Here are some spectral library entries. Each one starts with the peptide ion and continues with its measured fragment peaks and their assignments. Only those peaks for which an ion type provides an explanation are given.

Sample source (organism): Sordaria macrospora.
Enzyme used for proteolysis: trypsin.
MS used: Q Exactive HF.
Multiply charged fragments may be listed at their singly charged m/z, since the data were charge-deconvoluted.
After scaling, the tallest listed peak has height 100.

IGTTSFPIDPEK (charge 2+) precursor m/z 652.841
mz[120.081] = 7 immonium F;
mz[129.103] = 11 y1-H2O+;
mz[130.087] = 6 y1-NH3+;
mz[143.118] = 25 a2+;
mz[147.113] = 15 y1+;
mz[159.077] = 8 internal GT;
mz[171.113] = 31 b2+;
mz[185.092] = 11 internal TT-H2O;
mz[199.108] = 6 internal PE-CO;
mz[203.103] = 8 internal TT;
mz[227.103] = 15 internal PE;
mz[244.166] = 14 a3+;
mz[254.151] = 6 b3-H2O+;
mz[272.161] = 7 b3+;
mz[326.171] = 17 internal PID;
mz[355.199] = 14 b4-H2O+;
mz[373.209] = 100 b4+;
mz[473.240] = 6 internal FPID;
mz[488.237] = 18 y4+;
mz[698.374] = 97 y6+;
mz[845.446] = 24 y7+;
mz[932.473] = 31 b9+;
mz[1033.519] = 15 y9+;
mz[1173.579] = 9 y11-H2O+;
mz[1191.583] = 19 y11+
Match confidence: 99%

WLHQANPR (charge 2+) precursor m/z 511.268
mz[86.097] = 22 immonium L/I;
mz[110.072] = 56 immonium H;
mz[159.092] = 10 immonium W;
mz[175.119] = 13 y1+;
mz[251.150] = 5 internal LH;
mz[255.148] = 15 y2-NH3+;
mz[266.125] = 7 internal HQ;
mz[272.175] = 24 y2+;
mz[437.228] = 10 b3+;
mz[457.252] = 21 y4+;
mz[585.312] = 35 y5+;
mz[722.370] = 100 y6+;
mz[835.453] = 11 y7+
Match confidence: 99%

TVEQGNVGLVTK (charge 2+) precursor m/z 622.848
mz[86.097] = 5 immonium L/I;
mz[101.072] = 7 immonium Q;
mz[102.056] = 4 immonium E;
mz[129.103] = 10 y1-H2O+;
mz[147.113] = 8 y1+;
mz[173.129] = 100 a2+;
mz[201.124] = 37 b2+;
mz[240.098] = 11 internal EQ-H2O;
mz[248.161] = 16 y2+;
mz[258.109] = 4 internal EQ;
mz[330.166] = 5 b3+;
mz[347.230] = 11 y3+;
mz[460.314] = 4 y4+;
mz[517.335] = 23 y5+;
mz[616.402] = 8 y6+;
mz[730.450] = 4 y7+;
mz[787.469] = 25 y8+;
mz[915.528] = 9 y9+;
mz[1026.568] = 4 y10-H2O+;
mz[1044.572] = 26 y10+
Match confidence: 99%